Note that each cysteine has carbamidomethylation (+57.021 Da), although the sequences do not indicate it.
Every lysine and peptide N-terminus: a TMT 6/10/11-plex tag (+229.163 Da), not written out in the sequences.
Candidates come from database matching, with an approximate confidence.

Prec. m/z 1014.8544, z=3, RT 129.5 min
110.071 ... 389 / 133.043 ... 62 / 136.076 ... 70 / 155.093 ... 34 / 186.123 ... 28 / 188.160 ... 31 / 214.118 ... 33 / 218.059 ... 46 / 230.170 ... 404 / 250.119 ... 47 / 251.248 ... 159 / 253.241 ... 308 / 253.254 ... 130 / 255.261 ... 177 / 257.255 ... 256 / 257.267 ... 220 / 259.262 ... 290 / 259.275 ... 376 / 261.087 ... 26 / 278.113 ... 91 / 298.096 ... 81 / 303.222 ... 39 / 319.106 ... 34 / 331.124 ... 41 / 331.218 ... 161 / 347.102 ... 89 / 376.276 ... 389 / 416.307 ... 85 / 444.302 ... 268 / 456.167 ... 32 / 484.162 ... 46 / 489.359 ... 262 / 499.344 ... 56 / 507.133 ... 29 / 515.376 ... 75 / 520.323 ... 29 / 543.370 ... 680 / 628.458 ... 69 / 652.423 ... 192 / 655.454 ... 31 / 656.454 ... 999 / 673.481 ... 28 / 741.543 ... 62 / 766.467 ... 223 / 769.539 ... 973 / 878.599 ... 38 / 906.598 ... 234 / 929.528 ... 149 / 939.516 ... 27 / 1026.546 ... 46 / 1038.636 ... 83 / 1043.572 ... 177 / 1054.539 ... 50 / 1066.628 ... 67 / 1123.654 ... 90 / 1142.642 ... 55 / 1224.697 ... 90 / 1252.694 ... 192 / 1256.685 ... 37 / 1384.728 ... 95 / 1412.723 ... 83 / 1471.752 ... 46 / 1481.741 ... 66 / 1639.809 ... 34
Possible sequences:
1) TIVLLHCGECSASENVNYNYLK (firm, 99%)
Molecular formula: C127[13C]8H214N32[15N]2O41S2
Precursor error: +1.9 ppm
Explained intensity: 76%
Fragment assignments:
110.071 ... 389 "immonium H" / 133.043 ... 62 "immonium C(cam)" / 136.076 ... 70 "immonium Y" / 155.093 ... 34 "?" / 186.123 ... 28 "int. NV-CO" / 188.160 ... 31 "?" / 214.118 ... 33 "int. NV" / 218.059 ... 46 "int. CG" / 230.170 ... 404 "intact tag" / 250.119 ... 47 "int. NY-CO" / 251.248 ... 159 "?" / 253.241 ... 308 "?" / 253.254 ... 130 "?" / 255.261 ... 177 "?" / 257.255 ... 256 "?" / 257.267 ... 220 "?" / 259.262 ... 290 "?" / 259.275 ... 376 "?" / 261.087 ... 26 "?" / 278.113 ... 91 "int. NY" / 298.096 ... 81 "int. HC" / 303.222 ... 39 "a1" / 319.106 ... 34 "int. CSA" / 331.124 ... 41 "int. SEN" / 331.218 ... 161 "b1" / 347.102 ... 89 "int. CGE" / 376.276 ... 389 "y1" / 416.307 ... 85 "a2" / 444.302 ... 268 "b2" / 456.167 ... 32 "?" / 484.162 ... 46 "int. HCGE" / 489.359 ... 262 "y2" / 499.344 ... 56 "?" / 507.133 ... 29 "int. CGEC" / 515.376 ... 75 "a3" / 520.323 ... 29 "?" / 543.370 ... 680 "b3" / 628.458 ... 69 "a4" / 652.423 ... 192 "y3" / 655.454 ... 31 "?" / 656.454 ... 999 "b4" / 673.481 ... 28 "?" / 741.543 ... 62 "a5" / 766.467 ... 223 "y4" / 769.539 ... 973 "b5" / 878.599 ... 38 "a6" / 906.598 ... 234 "b6" / 929.528 ... 149 "y5" / 939.516 ... 27 "?" / 1026.546 ... 46 "y6-NH3" / 1038.636 ... 83 "a7" / 1043.572 ... 177 "y6" / 1054.539 ... 50 "?" / 1066.628 ... 67 "b7" / 1123.654 ... 90 "b8" / 1142.642 ... 55 "y7" / 1224.697 ... 90 "a9" / 1252.694 ... 192 "b9" / 1256.685 ... 37 "y8" / 1384.728 ... 95 "a10" / 1412.723 ... 83 "b10" / 1471.752 ... 46 "?" / 1481.741 ... 66 "b11-H2O" / 1639.809 ... 34 "b13-H2O"

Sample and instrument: Species sampled: Mytilus galloprovincialis. Sample details: material: oocytes; multiplexed conditions: seawater control, DMSO 1.5 M, ethylene glycol 1.5 M, each cryoprotectant with flash freezing or monitored slow freezing; fraction: 6. The protease used was trypsin. Instrument | LTQ Orbitrap Elite.